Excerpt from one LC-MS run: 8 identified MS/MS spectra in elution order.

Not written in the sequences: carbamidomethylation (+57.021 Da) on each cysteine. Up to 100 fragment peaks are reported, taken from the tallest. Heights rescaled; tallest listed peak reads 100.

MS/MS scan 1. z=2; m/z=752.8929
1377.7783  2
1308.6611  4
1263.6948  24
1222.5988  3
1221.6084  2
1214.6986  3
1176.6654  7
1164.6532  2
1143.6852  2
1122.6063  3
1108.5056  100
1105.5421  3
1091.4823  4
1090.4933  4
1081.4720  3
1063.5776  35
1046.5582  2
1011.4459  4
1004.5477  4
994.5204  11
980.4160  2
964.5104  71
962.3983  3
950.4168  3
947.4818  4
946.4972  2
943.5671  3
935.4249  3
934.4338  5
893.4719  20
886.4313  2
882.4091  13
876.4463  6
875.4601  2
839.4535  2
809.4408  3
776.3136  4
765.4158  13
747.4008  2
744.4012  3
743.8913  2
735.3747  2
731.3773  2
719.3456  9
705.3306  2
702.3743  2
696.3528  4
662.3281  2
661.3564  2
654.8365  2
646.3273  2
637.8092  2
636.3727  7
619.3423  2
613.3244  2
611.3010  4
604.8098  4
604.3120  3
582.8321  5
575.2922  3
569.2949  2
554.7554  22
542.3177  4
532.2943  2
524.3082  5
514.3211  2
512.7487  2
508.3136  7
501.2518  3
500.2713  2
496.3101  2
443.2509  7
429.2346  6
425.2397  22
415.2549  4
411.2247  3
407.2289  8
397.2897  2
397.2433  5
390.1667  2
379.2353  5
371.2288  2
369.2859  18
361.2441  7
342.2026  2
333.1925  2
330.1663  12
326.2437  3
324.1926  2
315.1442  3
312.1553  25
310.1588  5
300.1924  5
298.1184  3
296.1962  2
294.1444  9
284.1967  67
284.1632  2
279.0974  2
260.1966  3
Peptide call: LGLIPEYGSGGQWK
Conf.: secure, 99%
Ion assignments: b3 at 284.1967, y2 at 333.1925, internal-PEY at 390.1667, y4-NH3 at 501.2518, y10(2+) at 554.7554, y5 at 575.2922, y11(2+) at 611.3010, y6 at 662.3281, y13(2+) at 696.3528, y7 at 719.3456, parent-H2O(2+) at 743.8913, y8 at 882.4091, y9 at 1011.4459, y10-H2O at 1090.4933, y10-NH3 at 1091.4823, y10 at 1108.5056

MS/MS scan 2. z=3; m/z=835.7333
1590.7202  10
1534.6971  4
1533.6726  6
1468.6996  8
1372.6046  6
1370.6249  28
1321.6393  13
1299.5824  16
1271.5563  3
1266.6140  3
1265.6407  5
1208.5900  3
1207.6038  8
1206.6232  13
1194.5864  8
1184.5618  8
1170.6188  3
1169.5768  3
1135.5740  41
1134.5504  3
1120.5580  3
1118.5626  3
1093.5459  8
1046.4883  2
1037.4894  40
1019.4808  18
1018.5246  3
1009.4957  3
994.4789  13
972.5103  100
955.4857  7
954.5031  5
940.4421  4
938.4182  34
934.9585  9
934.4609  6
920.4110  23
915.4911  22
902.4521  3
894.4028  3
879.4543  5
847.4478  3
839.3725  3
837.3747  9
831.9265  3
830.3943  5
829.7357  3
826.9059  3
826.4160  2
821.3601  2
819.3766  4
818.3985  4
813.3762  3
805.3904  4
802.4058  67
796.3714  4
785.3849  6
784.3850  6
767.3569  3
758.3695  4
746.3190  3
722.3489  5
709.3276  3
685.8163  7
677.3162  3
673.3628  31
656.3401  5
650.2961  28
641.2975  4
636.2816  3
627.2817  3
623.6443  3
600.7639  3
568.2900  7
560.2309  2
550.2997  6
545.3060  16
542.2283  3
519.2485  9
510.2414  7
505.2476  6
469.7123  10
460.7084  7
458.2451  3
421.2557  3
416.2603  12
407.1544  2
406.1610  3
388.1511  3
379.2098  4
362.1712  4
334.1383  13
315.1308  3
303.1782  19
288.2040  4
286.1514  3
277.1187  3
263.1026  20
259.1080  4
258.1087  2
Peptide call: VALHEGDDTVFDAYGIEQELQR
Conf.: secure, 99%
Ion assignments: internal-EQ at 258.1087, internal-FD at 263.1026, y2-NH3 at 286.1514, y2 at 303.1782, internal-FDA at 334.1383, internal-VFD at 362.1712, internal-DAYG at 407.1544, y3 at 416.2603, b4 at 421.2557, y7(2+) at 458.2451, b9-H2O(2+) at 460.7084, b9(2+) at 469.7123, b10-H2O(2+) at 510.2414, b10(2+) at 519.2485, y4 at 545.3060, b5 at 550.2997, y9(2+) at 568.2900, b12-H2O(2+) at 641.2975, b12(2+) at 650.2961, y5-NH3 at 656.3401, y5 at 673.3628, b13(2+) at 685.8163, b7 at 722.3489, b14(2+) at 767.3569, y13(2+) at 784.3850, y6-NH3 at 785.3849, y6 at 802.4058, parent-H2O(3+) at 829.7357, b8 at 837.3747, y7 at 915.4911, b9-H2O at 920.4110, b9 at 938.4182, y8-H2O at 954.5031, y8-NH3 at 955.4857, y8 at 972.5103, a10 at 1009.4957, b10-H2O at 1019.4808, b10 at 1037.4894, y9-NH3 at 1118.5626, y9 at 1135.5740, b11 at 1184.5618, y10 at 1206.6232, b12 at 1299.5824, y11 at 1321.6393, b13 at 1370.6249, y12 at 1468.6996, b14 at 1533.6726, b15 at 1590.7202

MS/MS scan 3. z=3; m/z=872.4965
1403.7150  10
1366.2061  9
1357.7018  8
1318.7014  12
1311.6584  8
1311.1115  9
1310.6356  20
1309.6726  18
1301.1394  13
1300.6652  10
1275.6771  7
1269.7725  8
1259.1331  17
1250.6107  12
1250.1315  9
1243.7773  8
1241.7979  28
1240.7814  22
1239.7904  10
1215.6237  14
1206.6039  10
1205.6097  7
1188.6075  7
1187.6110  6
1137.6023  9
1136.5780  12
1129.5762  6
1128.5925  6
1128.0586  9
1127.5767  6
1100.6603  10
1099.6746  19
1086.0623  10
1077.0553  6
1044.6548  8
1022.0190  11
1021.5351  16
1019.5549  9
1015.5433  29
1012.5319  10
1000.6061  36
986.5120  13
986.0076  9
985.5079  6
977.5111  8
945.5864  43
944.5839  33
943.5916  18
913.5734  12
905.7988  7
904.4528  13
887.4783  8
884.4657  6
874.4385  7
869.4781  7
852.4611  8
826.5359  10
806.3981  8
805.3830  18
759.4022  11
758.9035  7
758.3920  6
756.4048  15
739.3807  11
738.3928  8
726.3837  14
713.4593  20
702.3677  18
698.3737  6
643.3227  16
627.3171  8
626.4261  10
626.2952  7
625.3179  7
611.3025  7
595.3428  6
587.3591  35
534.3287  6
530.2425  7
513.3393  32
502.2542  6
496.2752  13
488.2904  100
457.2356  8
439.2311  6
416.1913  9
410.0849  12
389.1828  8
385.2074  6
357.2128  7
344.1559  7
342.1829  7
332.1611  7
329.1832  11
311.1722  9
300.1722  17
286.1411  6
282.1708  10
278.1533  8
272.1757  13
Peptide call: KVTLSDGSVQPYAGLVSSISLPGLVK
Conf.: probable, 90%
Ion assignments: y5 at 513.3393, y6 at 626.4261, b14(2+) at 702.3677, y7 at 713.4593, b15(2+) at 758.9035, b15(2+) 13C at 759.4022, y8 at 826.5359, b9-H2O at 869.4781, b9 at 887.4783, y9 at 913.5734, b20-H2O(2+) at 986.5120, y10 at 1000.6061, b10 at 1015.5433, y11 at 1099.6746, y13 at 1269.7725, b12 at 1275.6771, b14 at 1403.7150

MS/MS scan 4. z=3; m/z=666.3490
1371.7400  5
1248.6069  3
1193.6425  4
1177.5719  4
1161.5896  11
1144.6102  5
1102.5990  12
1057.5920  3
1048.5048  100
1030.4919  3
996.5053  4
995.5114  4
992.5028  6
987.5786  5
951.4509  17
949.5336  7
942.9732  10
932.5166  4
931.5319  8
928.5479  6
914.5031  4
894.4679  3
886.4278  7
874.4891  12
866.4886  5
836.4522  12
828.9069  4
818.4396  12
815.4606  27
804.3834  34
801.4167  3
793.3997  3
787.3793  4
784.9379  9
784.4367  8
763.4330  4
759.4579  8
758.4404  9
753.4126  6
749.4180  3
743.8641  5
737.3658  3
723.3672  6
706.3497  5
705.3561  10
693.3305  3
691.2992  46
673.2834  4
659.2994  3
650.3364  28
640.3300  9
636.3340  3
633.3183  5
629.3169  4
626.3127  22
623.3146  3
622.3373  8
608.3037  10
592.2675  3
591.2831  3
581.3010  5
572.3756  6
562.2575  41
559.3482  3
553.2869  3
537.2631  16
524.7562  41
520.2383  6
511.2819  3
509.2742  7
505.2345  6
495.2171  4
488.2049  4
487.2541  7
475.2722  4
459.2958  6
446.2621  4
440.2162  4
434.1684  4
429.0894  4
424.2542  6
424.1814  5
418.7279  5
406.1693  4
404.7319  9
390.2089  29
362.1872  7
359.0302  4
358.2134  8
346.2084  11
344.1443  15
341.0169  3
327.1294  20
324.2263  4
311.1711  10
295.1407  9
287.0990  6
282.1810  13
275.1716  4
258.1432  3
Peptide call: LSVPDNPIIPFIEGDGTGR
Conf.: secure, 99%
Ion assignments: b3-H2O at 282.1810, internal-PII at 324.2263, internal-PDN at 327.1294, internal-IPF at 358.2134, y4 at 390.2089, internal-PDNP at 424.1814, internal-DNPI at 440.2162, internal-PFIE at 487.2541, y5-NH3 at 488.2049, y5 at 505.2345, y10(2+) at 524.7562, internal-PDNPI at 537.2631, y6 at 562.2575, y11(2+) at 581.3010, b6-H2O at 608.3037, b6 at 626.3127, internal-PFIEGD at 659.2994, y7-H2O at 673.2834, y7 at 691.2992, b7-H2O at 705.3561, b7 at 723.3672, y8 at 804.3834, b8-H2O at 818.4396, b8 at 836.4522, b9-H2O at 931.5319, b9 at 949.5336, y9 at 951.4509, y10-H2O at 1030.4919, y10 at 1048.5048, y11 at 1161.5896

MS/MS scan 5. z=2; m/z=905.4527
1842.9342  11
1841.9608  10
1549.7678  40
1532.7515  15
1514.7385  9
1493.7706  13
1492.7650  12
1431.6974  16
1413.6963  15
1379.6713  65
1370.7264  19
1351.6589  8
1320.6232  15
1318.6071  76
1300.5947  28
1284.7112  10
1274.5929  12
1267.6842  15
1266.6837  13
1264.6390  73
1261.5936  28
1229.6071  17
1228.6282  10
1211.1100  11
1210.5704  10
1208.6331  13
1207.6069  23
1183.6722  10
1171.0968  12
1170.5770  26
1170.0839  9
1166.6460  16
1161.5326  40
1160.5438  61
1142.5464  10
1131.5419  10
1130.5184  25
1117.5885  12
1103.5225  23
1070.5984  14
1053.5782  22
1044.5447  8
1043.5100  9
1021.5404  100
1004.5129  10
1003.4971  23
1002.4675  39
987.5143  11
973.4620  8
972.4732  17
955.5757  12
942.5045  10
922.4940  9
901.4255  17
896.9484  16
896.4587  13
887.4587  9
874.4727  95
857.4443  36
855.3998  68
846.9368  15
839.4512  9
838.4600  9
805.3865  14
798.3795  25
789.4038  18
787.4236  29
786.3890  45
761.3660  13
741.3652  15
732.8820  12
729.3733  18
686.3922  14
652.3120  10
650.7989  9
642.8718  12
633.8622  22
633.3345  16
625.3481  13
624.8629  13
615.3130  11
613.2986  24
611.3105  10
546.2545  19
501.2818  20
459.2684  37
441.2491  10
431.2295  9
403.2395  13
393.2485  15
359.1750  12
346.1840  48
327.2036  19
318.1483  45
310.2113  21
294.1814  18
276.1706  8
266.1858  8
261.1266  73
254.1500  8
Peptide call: M[+15.9949]LGLDGWFSTNILGNR
Conf.: secure, 99%
Ion assignments: b3-CH4SO at 254.1500, b2 at 261.1266, b3 at 318.1483, y3 at 346.1840, a4 at 403.2395, b4 at 431.2295, y4 at 459.2684, b5 at 546.2545, y6 at 686.3922, y8-NH3 at 857.4443, y8 at 874.4727, parent-H2O(2+) at 896.4587, parent-NH3(2+) at 896.9484, y9-NH3 at 1004.5129, y9 at 1021.5404, y10 at 1207.6069, y11 at 1264.6390, b12 at 1351.6589, y12 at 1379.6713, y13 at 1492.7650, y13 13C at 1493.7706, y14-NH3 at 1532.7515, y14 at 1549.7678
Probably co-isolated: QLGGSGFKVPVLTLGTGTFGGQGDFFK/3 at m/z 905.81, with y2 at 294.1814, y3 at 441.2491, y5 at 613.2986, y7 at 798.3795, y8 at 855.3998, y9 at 1002.4675, b11 at 1070.5984, y13 at 1318.6071, y14 at 1431.6974

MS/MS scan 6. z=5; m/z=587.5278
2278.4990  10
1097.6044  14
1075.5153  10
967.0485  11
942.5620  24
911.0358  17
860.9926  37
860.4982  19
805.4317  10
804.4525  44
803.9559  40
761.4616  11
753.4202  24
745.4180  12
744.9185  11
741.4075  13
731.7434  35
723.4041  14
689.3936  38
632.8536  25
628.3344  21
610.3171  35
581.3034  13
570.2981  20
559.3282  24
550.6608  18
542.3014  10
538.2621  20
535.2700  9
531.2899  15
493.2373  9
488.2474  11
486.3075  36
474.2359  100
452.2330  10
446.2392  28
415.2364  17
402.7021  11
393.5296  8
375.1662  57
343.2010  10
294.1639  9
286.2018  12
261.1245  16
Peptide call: LGADVATLPYNVITQLANHPLTDAGIKK
Conf.: probable, 90%
Ion assignments: internal-PYN at 375.1662, internal-PYNV at 474.2359, internal-LPYN at 488.2474, b7-H2O at 610.3171, b7 at 628.3344, y12(2+) at 632.8536, y13(2+) at 689.3936, b8-H2O at 723.4041, y20(3+) at 731.7434, b8 at 741.4075, y14-NH3(2+) at 744.9185, y14-NH3(2+) 13C at 745.4180, y14(2+) at 753.4202, y15(2+) at 803.9559, y15(2+) 13C at 804.4525, y16(2+) at 860.4982, y16(2+) 13C at 860.9926, y9 at 942.5620, y18(2+) at 967.0485

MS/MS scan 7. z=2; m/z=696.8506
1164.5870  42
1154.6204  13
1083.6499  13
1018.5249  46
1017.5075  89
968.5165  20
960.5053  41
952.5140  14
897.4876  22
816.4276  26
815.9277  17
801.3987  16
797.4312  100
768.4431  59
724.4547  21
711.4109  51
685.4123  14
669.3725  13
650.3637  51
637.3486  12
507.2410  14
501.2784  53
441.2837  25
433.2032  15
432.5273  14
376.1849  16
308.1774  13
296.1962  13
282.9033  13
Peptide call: DIFGYFSFLQR
Conf.: secure, 99%
Ion assignments: b3 at 376.1849, b4 at 433.2032, y5 at 650.3637, y6 at 797.4312, y7 at 960.5053, y8 at 1017.5075, y9 at 1164.5870

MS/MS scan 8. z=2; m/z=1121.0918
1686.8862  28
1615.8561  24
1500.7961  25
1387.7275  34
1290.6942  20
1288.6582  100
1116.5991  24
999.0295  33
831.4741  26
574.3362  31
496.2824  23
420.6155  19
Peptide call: SSAPVLADLVGDGVESAVSQALR
Conf.: probable, 90%
Ion assignments: internal-PVLAD at 496.2824, y5 at 574.3362, y8 at 831.4741, y11 at 1116.5991, y13 at 1288.6582, y14 at 1387.7275, y15 at 1500.7961, y16 at 1615.8561, y17 at 1686.8862

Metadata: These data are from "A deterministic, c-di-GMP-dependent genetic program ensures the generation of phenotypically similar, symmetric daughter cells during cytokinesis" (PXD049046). Sampled organism(s): Myxococcus xanthus. The study asks how the diguanylate cyclase DmxA is recruited to the cell division site in Myxococcus xanthus and how its cytokinesis-timed c-di-GMP burst yields phenotypically similar daughter cells. Proximity labelling with miniTurbo-tagged baits (DmxA, FtsK) versus an sfGFP-miniTurbo control was used in cephalexin-treated cells to find divisome partners. Experimental condition: material: cells; treatment: biotin 100 µM and cephalexin 35 µg/ml; time: 4 h; medium: 1% CTT liquid medium; extract: streptavidin enrichment of biotinylated proteins, on-bead tryptic digest. Digest: trypsin. Spectra from Orbitrap Exploris 480, fragmentation method HCD.